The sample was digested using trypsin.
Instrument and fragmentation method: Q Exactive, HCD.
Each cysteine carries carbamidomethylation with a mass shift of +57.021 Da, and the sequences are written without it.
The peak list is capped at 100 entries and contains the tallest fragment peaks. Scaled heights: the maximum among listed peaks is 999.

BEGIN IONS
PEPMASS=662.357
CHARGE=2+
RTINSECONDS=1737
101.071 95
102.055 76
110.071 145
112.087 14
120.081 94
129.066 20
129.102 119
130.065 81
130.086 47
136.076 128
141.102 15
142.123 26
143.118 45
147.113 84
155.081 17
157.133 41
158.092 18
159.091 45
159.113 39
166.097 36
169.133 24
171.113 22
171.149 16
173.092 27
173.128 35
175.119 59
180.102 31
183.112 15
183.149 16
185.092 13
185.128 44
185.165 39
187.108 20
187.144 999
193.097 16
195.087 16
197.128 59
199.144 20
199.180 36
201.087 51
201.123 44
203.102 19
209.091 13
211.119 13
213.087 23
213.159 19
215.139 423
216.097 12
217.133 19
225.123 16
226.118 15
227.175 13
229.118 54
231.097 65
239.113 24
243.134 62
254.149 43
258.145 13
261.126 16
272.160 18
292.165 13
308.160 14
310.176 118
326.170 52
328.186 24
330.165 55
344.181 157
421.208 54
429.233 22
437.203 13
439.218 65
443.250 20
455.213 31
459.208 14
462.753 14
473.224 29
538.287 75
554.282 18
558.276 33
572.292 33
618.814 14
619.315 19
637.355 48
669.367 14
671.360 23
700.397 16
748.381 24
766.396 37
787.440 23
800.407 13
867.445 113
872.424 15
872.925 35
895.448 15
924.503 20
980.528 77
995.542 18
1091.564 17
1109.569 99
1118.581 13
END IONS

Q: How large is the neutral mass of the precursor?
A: Evaluating 2 × (m/z − 1.00728) gives 1322.699 Da.

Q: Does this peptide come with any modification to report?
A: No modification to report.

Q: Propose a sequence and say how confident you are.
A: TLEITEVVEYK
Chance of being right: 99%

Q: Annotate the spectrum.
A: 102.055 = imm E, 129.102 = y1-H2O, 130.086 = y1-NH3, 136.076 = imm Y, 147.113 = y1, 171.149 = int VV-CO, 187.144 = a2, 197.128 = b2-H2O, 199.144 = int VV, 201.123 = int EV-CO, 203.102 = int TE-CO, 213.087 = int TE-H2O, 215.139 = b2, 225.123 = int LE-H2O, 229.118 = int EV, 231.097 = int TE, 243.134 = int LE, 292.165 = y2-H2O, 310.176 = y2, 326.170 = b3-H2O, 328.186 = int EVV, 330.165 = int TEV, 344.181 = b3, 421.208 = y3-H2O, 429.233 = int TEVV, 439.218 = y3, 443.250 = int ITEV, 473.224 = int EITE, 538.287 = y4, 637.355 = y5, 748.381 = y6-H2O, 766.396 = y6, 867.445 = y7, 980.528 = y8, 1091.564 = y9-H2O, 1109.569 = y9

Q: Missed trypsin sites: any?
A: The peptide contains none.

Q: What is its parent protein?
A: Type II secretion system protein E (Cthe_1339, A3DF42, Acetivibrio thermocellus), residues 353 to 363.